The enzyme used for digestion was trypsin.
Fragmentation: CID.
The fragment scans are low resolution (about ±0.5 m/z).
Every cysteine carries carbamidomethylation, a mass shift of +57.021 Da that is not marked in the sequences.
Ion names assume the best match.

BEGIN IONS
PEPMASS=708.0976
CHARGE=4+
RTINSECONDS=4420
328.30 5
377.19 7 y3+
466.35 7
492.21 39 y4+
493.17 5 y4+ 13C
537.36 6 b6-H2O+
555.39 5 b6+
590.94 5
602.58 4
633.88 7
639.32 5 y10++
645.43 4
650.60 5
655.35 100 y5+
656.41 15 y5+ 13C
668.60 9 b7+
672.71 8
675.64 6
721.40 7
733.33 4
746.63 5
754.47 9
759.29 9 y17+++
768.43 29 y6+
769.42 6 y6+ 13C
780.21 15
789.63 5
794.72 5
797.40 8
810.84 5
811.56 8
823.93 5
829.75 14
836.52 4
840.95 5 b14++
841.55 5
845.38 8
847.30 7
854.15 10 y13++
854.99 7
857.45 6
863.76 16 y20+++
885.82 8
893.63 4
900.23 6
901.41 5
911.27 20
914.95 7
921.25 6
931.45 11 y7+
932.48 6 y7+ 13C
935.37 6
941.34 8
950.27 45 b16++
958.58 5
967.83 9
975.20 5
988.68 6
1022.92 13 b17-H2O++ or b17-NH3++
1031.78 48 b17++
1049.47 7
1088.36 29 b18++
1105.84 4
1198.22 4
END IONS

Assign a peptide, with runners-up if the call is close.
GALLSLIEYYQWDKFAYLYDSDR (0.99)

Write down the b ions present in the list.
b6, b7, b14, b16, b17 and b18.

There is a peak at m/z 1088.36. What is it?
Ion b18++ is the peak at m/z 1088.36: the first 18 residues (GALLSLIEYYQWDKFAYL), charge 2+.

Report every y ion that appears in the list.
y3, y4, y5, y6, y7, y10, y13, y17 and y20.

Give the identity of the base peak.
The signal at m/z 655.35 corresponds to y5+, namely the last 5 residues (YDSDR), charge 1+.